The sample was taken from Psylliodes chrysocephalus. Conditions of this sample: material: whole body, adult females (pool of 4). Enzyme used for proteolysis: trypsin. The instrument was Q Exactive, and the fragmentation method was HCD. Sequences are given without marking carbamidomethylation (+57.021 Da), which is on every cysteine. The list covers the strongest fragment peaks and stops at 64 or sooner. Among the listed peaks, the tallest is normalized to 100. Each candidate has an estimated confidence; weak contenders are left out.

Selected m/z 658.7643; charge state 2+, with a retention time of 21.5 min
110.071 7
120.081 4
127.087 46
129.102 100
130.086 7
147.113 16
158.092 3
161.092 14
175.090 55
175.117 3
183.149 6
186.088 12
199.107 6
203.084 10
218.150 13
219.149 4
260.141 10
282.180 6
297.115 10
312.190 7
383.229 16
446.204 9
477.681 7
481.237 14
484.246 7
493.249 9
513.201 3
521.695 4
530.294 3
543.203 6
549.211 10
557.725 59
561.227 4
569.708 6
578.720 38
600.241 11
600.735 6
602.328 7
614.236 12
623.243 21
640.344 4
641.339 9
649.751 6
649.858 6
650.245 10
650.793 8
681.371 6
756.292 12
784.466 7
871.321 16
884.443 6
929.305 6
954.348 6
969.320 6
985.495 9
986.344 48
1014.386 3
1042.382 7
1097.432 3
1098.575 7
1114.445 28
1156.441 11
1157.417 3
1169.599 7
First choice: AMKDDCDALNAA plus a sodium ion in place of a proton (+21.982 Da), site not determined, probability 90%
Taxon: Psylliodes chrysocephalus
Neutral mass: 1315.514 Da
Annotation:
158.092: int(NA-CO)
161.092: y2
175.090: a2
186.088: int(NA)
203.084: b2
260.141: int(MK)
446.204: b4
521.695: b9^2+
549.211: y10-NH3^2+
557.725: y10^2+
561.227: b5
569.708: b10-H2O^2+
578.720: b10^2+
614.236: b11^2+
623.243: y11^2+
649.751: precursor-H2O^2+
650.245: precursor-NH3^2+
756.292: y7
871.321: y8
929.305: b8
969.320: y9-NH3
986.344: y9
1042.382: b9
1097.432: y10-NH3
1114.445: y10
1156.441: b10